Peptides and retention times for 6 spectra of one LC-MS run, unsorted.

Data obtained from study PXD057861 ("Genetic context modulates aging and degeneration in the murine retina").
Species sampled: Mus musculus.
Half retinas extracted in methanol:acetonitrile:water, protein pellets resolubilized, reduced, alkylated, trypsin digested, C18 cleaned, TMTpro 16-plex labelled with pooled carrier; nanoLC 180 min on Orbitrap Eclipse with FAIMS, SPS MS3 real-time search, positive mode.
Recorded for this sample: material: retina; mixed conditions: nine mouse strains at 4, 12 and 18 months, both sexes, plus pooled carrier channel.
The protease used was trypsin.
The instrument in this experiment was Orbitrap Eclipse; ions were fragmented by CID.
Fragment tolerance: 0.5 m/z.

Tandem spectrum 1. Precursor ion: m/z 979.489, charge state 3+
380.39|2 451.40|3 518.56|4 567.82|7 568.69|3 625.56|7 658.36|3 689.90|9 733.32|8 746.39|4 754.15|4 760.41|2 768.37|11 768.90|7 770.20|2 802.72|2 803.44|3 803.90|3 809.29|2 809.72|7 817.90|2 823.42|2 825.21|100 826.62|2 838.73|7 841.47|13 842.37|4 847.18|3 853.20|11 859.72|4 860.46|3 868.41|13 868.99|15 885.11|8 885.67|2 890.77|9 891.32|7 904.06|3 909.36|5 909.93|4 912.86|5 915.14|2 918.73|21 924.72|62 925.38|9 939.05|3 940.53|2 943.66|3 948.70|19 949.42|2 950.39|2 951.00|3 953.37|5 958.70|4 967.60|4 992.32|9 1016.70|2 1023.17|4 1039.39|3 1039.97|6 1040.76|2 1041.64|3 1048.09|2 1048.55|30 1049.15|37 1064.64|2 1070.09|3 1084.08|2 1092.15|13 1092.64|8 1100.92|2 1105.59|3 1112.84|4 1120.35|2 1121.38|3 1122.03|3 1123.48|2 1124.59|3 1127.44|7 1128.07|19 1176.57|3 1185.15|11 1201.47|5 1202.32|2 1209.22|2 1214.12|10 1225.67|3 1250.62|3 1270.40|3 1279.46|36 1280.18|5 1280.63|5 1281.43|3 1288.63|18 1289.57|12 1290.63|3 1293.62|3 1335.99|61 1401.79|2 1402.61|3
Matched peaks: 733.32: b10 2+ | 768.37: b11 2+ | 825.21: b12 2+ | 841.47: y8 | 842.37: y8 M+1 | 868.41: b13 2+ | 948.70: b14 2+ | 992.32: b15 2+ | 1041.64: y10 | 1048.55: b16 2+ | 1092.15: b17 2+ | 1128.07: b18 2+ | 1185.15: b19 2+ | 1201.47: y11 | 1202.32: y11 M+1 | 1279.46: b21 2+ | 1288.63: y12 | 1289.57: y12 M+1 | 1335.99: b22 2+ | 1401.79: y13
Possible peptides:
- [TMTpro]-YRLPSNVDQSALSC[Carbamidomethyl]SLSADGMLTF (confident)
RT: 124.0 min

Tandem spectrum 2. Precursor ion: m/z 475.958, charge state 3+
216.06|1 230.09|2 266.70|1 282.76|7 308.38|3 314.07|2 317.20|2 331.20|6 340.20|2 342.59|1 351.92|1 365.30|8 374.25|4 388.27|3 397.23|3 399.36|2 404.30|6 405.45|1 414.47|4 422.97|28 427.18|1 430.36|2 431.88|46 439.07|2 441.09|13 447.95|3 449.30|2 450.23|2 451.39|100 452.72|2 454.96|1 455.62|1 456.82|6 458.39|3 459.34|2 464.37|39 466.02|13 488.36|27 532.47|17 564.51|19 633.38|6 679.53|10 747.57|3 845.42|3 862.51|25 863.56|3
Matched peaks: 282.76: y2 2+ | 340.20: y3 2+ | 365.30: b4-H2O 2+ | 374.25: b4 2+ | 388.27: y4-H2O 2+ | 397.23: y4 2+ | 404.30: b1 | 405.45: b1 M+1 | 422.97: b5-H2O 2+ | 431.88: b5 2+ | 447.95: y5 2+ | 451.39: y1 | 488.36: b6 2+ | 532.47: b2 | 564.51: y2 | 633.38: b3 | 679.53: y3 | 747.57: b4 | 862.51: b5 | 863.56: b5 M+1
Possible peptides:
- [TMTpro]-VQTNDLK[TMTpro] (confident)
RT: 54.9 min

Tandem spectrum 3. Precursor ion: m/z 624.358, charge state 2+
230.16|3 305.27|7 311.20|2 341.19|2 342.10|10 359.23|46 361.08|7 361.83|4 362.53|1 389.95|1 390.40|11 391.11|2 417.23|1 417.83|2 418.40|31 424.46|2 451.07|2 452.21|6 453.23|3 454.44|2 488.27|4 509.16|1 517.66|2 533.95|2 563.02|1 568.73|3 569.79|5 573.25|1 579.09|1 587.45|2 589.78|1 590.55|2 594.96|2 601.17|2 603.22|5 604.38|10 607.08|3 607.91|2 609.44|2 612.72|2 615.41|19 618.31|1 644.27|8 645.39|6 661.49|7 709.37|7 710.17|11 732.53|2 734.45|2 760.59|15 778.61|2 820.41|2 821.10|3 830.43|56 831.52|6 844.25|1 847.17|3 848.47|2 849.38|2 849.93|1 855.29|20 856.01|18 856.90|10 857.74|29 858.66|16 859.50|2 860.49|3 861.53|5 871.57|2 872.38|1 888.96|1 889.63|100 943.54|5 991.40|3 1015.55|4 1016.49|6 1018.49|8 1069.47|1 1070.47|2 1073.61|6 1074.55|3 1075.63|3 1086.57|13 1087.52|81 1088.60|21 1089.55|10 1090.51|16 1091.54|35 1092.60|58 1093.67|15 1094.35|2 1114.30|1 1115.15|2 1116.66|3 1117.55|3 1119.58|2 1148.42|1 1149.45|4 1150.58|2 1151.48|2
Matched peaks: 342.10: y3-NH3 | 359.23: y3 | 390.40: a1 | 418.40: b1 | 488.27: y4 | 604.38: b2 | 615.41: precursor-H2O 2+ | 644.27: y6 | 661.49: b3 | 760.59: b4 | 830.43: y7 | 831.52: y7 M+1 | 861.53: a5 | 889.63: b5 | 1073.61: b7 | 1074.55: b7 M+1
Possible peptides:
- [TMTpro]-IWGVEPSR (confident)
RT: 74.2 min

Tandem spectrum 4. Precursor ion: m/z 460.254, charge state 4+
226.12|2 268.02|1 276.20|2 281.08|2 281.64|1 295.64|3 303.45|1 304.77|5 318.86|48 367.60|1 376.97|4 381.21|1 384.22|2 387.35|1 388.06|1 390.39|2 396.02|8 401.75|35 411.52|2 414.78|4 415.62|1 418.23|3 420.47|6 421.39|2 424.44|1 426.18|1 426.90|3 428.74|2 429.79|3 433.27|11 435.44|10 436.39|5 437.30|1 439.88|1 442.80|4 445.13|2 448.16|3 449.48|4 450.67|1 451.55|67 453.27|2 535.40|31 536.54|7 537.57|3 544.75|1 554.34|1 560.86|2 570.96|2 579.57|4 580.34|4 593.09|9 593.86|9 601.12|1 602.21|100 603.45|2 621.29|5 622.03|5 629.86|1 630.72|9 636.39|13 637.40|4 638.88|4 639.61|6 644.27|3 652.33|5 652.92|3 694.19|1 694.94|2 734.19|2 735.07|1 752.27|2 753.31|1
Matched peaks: 318.86: b3 2+ | 401.75: y8 3+ | 433.27: y1-H2O | 435.44: y9 3+ | 451.55: y1 | 535.40: b2 | 536.54: b2 M+1 | 579.57: y2 | 593.09: y8-H2O 2+ | 602.21: y8 2+ | 630.72: b9 2+ | 636.39: b3 | 637.40: b3 M+1
Possible peptides:
- [TMTpro]-MVTPGHAC[Carbamidomethyl]TQK[TMTpro] (probable)
RT: 42.1 min

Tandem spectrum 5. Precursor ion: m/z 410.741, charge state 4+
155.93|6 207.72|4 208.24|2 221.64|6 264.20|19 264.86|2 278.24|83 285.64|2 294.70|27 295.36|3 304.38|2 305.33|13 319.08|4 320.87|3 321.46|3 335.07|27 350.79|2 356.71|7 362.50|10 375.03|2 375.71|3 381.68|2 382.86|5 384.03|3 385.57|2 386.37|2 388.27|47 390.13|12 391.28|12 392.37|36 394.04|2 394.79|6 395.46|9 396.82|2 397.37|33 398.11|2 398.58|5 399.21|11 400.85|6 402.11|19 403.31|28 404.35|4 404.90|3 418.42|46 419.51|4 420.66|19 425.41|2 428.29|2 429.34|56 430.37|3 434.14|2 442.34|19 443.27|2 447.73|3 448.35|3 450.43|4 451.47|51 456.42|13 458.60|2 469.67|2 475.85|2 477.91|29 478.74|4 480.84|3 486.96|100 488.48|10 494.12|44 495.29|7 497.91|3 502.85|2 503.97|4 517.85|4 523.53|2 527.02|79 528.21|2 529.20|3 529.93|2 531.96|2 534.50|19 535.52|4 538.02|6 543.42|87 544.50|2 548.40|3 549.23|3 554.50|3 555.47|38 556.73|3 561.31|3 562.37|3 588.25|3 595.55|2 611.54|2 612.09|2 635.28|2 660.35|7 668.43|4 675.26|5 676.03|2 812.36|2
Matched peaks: 278.24: b2 2+ | 294.70: y2 2+ | 335.07: b3 2+ | 392.37: b4 2+ | 397.37: b8 3+ | 418.42: b1 | 419.51: b1 M+1 | 429.34: y5 2+ | 451.47: y1 | 477.91: y6-H2O 2+ | 486.96: y6 2+ | 527.02: b7 2+ | 534.50: y7-H2O 2+ | 543.42: y7 2+ | 555.47: b2
Possible peptides:
- [TMTpro]-LHIDGPDHK[TMTpro] (confident)
RT: 47.5 min

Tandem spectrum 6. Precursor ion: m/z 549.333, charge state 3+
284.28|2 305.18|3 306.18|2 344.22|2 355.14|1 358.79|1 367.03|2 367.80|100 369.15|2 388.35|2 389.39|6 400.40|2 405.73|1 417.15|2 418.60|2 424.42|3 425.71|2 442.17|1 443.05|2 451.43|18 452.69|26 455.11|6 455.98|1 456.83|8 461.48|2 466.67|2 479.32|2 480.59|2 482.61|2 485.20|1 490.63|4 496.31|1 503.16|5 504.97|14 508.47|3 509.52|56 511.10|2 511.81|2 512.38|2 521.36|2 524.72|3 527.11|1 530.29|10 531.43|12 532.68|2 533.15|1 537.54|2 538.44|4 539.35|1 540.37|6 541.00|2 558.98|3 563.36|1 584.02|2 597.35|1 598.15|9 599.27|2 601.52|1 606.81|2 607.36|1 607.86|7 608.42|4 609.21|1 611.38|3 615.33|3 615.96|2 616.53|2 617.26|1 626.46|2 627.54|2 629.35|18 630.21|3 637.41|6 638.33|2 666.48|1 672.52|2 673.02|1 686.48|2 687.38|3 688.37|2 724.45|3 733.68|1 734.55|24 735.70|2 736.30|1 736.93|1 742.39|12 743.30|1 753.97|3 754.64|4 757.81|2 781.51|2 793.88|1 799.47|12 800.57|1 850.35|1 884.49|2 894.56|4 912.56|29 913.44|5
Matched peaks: 367.80: y3 2+ | 417.15: b4 | 451.43: y1 | 452.69: y5 2+ | 456.83: b9 2+ | 509.52: y6 2+ | 530.29: b5 | 558.98: y7 2+ | 598.15: b11 2+ | 611.38: b6-H2O | 629.35: b6 | 630.21: b6 M+1 | 637.41: y2 | 638.33: y2 M+1 | 724.45: b7-H2O | 734.55: y3 | 735.70: y3 M+1 | 742.39: b7 | 743.30: b7 M+1 | 799.47: b8 | 800.57: b8 M+1 | 894.56: b9-H2O | 912.56: b9 | 913.44: b9 M+1
Possible peptides:
- TSDLIVLGLPWK[TMTpro] (confident)
RT: 124.6 min